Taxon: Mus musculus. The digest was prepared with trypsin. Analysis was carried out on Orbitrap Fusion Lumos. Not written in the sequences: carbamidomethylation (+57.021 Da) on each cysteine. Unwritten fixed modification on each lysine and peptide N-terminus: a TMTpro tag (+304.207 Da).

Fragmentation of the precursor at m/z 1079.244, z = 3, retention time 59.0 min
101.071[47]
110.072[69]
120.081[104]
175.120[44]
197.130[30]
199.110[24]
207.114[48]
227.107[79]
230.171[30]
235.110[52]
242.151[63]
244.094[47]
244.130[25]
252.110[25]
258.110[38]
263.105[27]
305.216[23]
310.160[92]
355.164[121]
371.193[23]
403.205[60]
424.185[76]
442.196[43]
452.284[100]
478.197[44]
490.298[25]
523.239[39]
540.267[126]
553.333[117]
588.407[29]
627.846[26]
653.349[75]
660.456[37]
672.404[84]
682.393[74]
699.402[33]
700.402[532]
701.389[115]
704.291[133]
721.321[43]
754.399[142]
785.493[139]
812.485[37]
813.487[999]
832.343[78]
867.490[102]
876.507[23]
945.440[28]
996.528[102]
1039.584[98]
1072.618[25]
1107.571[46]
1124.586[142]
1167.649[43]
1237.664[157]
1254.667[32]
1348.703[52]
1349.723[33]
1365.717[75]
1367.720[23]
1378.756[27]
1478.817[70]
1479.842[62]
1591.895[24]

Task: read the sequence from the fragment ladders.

The precursor appears at m/z 1079.244 with charge 3+; its neutral mass is 3234.710 Da.

We read the y series from the C-terminus, starting from water plus a proton (19.018):
y1 175.120: +156.102 = R
y3 403.205: +228.085 = possibly M + P, or N + N
y4 540.267: +137.062 = H
y5 653.349: +113.082 = L/I
y6 754.399: +101.050 = T
y7 867.490: +113.091 = L/I
y8 996.528: +129.038 = E
y9 1124.586: +128.058 = Q
y10 1237.664: +113.078 = L/I
y11 1365.717: +128.053 = Q
y12 1478.817: +113.100 = L/I
y13 1591.895: +113.078 = L/I
Taking the last y ion from MH+ leaves 1643.82 = a gap of unknown composition

Series: b; read from: N-terminus; start: a proton (1.007):
b1 452.284: +451.277 = F with the terminal +304.21
b2 553.333: +101.049 = T
b3 700.402: +147.069 = F
b4 813.487: +113.085 = L/I
b6 1039.584: +226.097 = possibly E + P
b7 1167.649: +128.065 = Q
b8 1254.667: +87.018 = S

Across the two ladders, b 1254.667 to the complement of y 1591.895: 390.16 = a gap of unknown composition

Together the steps give FTFL[226.097 Da]QS[390.16 Da]LLQLQELTLH[228.085 Da]R, with each open stretch written as its mass. I and L are not distinguished.

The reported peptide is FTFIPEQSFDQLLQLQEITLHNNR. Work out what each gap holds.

- PE: calculated 226.095, observed 226.097
- FDQ: calculated 390.154, observed 390.16
- NN: calculated 228.086, observed 228.085
Whole peptide: calculated 3234.700 Da, measured 3234.710.

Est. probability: 99%
Interpreted peaks: imm(Q) = 101.071, imm(H) = 110.072, imm(F) = 120.081, y1 = 175.120, int. SF-CO = 207.114, int. SF = 235.110, int. QL = 242.151, int. DQ = 244.094, int. HN = 252.110, int. EQ = 258.110, int. FD = 263.105, whole tag = 305.216, int. PEQ = 355.164, int. LQE = 371.193, y3 = 403.205, int. PEQS = 442.196, b1 = 452.284, int. QSFD = 478.197, y4-NH3 = 523.239, y4 = 540.267, b2 = 553.333, y5 = 653.349, a3 = 672.404, b3-H2O = 682.393, b3 = 700.402, int. PEQSFD = 704.291, y6 = 754.399, a4 = 785.493, b4 = 813.487, y7 = 867.490, y8 = 996.528, b6 = 1039.584, y9-NH3 = 1107.571, y9 = 1124.586, b7 = 1167.649, y10 = 1237.664, b8 = 1254.667, y11-NH3 = 1348.703, y11 = 1365.717, y12 = 1478.817, y13 = 1591.895